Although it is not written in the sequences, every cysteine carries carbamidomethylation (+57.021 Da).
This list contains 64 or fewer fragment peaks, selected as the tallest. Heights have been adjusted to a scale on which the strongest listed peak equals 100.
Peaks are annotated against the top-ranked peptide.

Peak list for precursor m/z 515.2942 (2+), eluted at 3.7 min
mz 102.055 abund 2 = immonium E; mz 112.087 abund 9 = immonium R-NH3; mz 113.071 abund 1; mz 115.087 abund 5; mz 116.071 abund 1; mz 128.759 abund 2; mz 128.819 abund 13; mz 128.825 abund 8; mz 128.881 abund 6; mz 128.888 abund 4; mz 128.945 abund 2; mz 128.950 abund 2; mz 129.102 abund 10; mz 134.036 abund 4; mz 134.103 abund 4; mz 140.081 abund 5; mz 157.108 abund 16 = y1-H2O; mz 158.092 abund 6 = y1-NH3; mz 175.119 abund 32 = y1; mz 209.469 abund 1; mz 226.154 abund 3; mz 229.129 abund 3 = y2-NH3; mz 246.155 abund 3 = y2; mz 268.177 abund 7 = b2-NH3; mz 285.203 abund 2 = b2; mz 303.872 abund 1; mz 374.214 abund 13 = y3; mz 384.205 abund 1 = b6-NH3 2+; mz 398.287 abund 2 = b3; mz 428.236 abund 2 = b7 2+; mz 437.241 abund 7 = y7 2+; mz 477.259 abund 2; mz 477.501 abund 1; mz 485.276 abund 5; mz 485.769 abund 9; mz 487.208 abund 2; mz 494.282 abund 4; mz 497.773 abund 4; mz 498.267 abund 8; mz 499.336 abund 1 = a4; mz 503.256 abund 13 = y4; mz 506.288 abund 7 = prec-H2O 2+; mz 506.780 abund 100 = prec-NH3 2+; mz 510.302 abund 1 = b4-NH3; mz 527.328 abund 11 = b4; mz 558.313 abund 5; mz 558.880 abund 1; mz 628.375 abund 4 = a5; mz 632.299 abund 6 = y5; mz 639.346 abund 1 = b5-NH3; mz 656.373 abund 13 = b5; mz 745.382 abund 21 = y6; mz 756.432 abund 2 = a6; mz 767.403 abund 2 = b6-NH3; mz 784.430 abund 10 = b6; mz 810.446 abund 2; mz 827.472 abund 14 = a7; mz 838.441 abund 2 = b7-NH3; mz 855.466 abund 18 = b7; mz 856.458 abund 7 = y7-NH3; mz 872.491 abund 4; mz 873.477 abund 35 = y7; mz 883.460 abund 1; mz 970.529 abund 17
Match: RKLEEQAR
Reliability: almost certain
Runners-up: none
Modified residues: none
Formula: C42H76N16O14
Monoisotopic mass: 1028.5727 Da
Matched intensity: 73%
Bonds covered: 7 of 7
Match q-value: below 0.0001
Order not shown by the fragments: none

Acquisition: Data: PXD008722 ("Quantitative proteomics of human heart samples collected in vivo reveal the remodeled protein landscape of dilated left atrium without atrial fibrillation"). The sample was sourced from Homo sapiens. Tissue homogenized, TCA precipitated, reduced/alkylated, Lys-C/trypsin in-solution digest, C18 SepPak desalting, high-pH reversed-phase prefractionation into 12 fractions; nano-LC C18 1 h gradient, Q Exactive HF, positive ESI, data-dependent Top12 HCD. Experimental condition: material: right atrium biopsy; clinical group: mitral valve regurgitation; fraction: 6. Peptides were generated by digestion with trypsin. Note that fragmentation was by HCD.